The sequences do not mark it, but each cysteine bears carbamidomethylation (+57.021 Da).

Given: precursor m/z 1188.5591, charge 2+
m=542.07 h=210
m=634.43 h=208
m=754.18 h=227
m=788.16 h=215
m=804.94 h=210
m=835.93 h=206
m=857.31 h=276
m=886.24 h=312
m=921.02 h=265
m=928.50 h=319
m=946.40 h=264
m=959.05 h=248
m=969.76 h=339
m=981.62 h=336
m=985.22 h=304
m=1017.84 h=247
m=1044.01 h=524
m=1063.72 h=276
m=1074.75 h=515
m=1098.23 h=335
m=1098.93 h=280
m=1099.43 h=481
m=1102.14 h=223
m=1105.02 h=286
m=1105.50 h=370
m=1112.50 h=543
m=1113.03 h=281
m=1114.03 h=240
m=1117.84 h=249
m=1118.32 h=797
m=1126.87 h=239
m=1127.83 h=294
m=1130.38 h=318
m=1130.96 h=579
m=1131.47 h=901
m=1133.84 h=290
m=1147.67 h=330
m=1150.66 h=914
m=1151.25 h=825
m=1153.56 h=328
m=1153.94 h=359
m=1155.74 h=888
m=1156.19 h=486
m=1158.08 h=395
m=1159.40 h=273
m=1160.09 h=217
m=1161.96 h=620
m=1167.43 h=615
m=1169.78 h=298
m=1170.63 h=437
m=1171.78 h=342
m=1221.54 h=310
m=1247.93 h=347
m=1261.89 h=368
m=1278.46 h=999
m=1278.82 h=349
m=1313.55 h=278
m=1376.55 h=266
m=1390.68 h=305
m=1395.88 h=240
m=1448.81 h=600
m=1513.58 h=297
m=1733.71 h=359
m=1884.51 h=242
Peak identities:
y6	634.43
y10	1063.72
y12 +GT	1221.54
y13 +G	1278.46
y15 +GI	1448.81
y18 +DGL	1733.71
y22++	1074.75
b9	928.50
b12 +GIG	1155.74
b14 +GT	1313.55
y9-H2O	946.40
Leading candidate: LDDEAVDGLGIGGTVENSGDVESK
Certainty: 45%
Other candidates: IDDEAVDGLGIGGTVENSGDVESK - 45%
I/L variants: identical fragment masses.
Neutral mass: 2375.104 Da

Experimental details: The sample material stems from Arabidopsis thaliana. Sample details: strain: Col-0; material: seedlings; time: 12 days growth; extract: Strep-Tactin affinity purification of TST-AGO1 complexes. Protease: trypsin. The measurements used Orbitrap Fusion as the mass spectrometer and CID for fragmentation. The fragment scans are low resolution (about ±0.5 m/z).